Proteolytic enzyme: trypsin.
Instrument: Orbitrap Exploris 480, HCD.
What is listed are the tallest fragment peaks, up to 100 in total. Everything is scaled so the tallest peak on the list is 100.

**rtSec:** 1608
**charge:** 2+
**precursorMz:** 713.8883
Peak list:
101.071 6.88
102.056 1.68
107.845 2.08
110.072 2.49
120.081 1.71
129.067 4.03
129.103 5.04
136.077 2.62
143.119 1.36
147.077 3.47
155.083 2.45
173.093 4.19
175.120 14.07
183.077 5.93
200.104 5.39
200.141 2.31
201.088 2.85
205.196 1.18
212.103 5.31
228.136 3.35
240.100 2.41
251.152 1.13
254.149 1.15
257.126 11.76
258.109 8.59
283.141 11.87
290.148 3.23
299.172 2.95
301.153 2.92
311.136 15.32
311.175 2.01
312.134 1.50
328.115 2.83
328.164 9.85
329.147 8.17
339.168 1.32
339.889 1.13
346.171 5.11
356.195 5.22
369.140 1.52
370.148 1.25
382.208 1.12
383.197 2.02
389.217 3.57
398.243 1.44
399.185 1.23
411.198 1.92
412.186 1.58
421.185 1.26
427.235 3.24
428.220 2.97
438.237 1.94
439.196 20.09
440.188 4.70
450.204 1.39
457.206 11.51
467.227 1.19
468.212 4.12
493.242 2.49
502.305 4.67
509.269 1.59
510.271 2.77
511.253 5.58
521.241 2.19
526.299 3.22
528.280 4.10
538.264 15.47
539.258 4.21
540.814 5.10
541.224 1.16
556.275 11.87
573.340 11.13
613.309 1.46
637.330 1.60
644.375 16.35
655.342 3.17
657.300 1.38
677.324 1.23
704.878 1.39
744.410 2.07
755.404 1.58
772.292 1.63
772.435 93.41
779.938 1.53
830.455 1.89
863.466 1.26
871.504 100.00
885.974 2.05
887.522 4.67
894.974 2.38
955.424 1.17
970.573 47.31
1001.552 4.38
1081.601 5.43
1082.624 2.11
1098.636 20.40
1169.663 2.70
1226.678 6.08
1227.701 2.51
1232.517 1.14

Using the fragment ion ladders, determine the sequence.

Taking the precursor at m/z 713.8883 with its charge of 2+, we get a neutral mass of 1425.762 Da.

From the C-terminus, the y series, with water plus one proton (19.018) as its origin:
y1 175.120: +156.102 = R
y2 290.148: +115.028 = D
y3 389.217: +99.069 = V
y4 502.305: +113.088 = L/I
y5 573.340: +71.035 = A
y6 644.375: +71.035 = A
y ion 772.435: +128.060 = a mass that would fit Q, or A + G
y ion 871.504: +99.069 = V
y ion 970.573: +99.069 = V
y ion 1098.636: +128.063 = Q
y ion 1169.663: +71.027 = A
y ion 1226.678: +57.015 = G
MH+ - last y ion: 200.09 = a mass that would fit A + E

Here is the b series, read from the N-terminus and starting from a proton (1.007):
b2 201.088: +200.081 = a mass that would fit A + E
b3 258.109: +57.021 = G
b4 329.147: +71.038 = A
b5 457.206: +128.059 = Q
b6 556.275: +99.069 = V
b7 655.342: +99.067 = V

Result: [200.081 Da]GAQVV[128.060 Da]AALVDR, incomplete where a mass is shown. Any L could be I.

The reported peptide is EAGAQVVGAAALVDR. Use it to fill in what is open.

The gap of 200.081 is EA, calculated 200.080.
The gap of 128.060 is GA, calculated 128.059.
The peptide's calculated mass is 1425.758 Da.

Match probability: 0.99
Ion assignments: 175.120 is y1; 290.148 is y2; 389.217 is y3; 502.305 is y4; 573.340 is y5; 644.375 is y6; 772.435 is y8; 871.504 is y9; 970.573 is y10; 1098.636 is y11; 1169.663 is y12; 1226.678 is y13; 201.088 is b2; 258.109 is b3; 329.147 is b4; 457.206 is b5; 556.275 is b6; 655.342 is b7; 755.404 is y8-NH3; 1081.601 is y11-NH3; 540.814 is y11-H2O++; 183.077 is b2-H2O; 240.100 is b3-H2O; 311.136 is b4-H2O; 439.196 is b5-H2O; 538.264 is b6-H2O; 637.330 is b7-H2O; 102.056 is a1; 173.093 is a2; 301.153 is a4; 528.280 is a6; 704.878 is precursor-H2O++; 129.067 is int AG; 200.104 is int AQ; 200.141 is int QV-CO; 228.136 is int QV; 257.126 is int GAQ; 299.172 is int AQV; 328.164 is int AGAQ; 356.195 is int GAQV; 398.243 is int AQVV; 101.071 is Imm-Q